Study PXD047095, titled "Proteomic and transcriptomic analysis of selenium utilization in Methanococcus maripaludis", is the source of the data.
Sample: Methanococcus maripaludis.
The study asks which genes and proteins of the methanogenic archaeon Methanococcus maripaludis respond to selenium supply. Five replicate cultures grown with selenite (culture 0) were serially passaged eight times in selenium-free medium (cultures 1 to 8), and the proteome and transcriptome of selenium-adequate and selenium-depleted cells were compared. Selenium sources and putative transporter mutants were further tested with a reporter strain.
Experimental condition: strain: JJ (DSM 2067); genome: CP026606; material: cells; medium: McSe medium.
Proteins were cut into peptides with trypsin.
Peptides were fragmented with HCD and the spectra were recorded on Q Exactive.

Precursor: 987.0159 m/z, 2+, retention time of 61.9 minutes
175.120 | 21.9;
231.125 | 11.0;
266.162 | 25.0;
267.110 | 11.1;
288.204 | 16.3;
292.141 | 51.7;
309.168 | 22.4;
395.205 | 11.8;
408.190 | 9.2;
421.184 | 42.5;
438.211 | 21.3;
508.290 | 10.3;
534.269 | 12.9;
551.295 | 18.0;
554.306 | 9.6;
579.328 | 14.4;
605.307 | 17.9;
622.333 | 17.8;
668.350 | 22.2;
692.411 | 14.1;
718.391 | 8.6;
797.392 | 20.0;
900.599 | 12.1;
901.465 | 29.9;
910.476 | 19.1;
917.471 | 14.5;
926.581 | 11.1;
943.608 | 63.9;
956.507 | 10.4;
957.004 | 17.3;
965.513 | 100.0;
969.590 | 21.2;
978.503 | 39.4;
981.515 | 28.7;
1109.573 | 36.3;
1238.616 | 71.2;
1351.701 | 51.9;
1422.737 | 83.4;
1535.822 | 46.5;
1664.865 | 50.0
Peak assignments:
- y1+, 175.120
- internal-HE, 267.110
- y2+, 288.204
- b2-NH3+, 292.141
- b2+, 309.168
- b3-NH3+, 421.184
- b3+, 438.211
- b4-NH3+, 534.269
- b4+, 551.295
- y4+, 554.306
- b5-NH3+, 605.307
- b5+, 622.333
- y5+, 668.350
- b6-NH3+, 718.391
- y6+, 797.392
- y15++, 901.465
- y7+, 910.476
- p-NH3++, 978.503
- y8+, 981.515
- y9+, 1109.573
- y10+, 1238.616
- y11+, 1351.701
- y12+, 1422.737
- y13+, 1535.822
- y14+, 1664.865
Putative peptide: (+43.01)-KHEIAIEQAIENHEIR
Probability correct: 0.55
Not ruled out: K(+43.01)HEIAIEQAIENHEIR [0.35]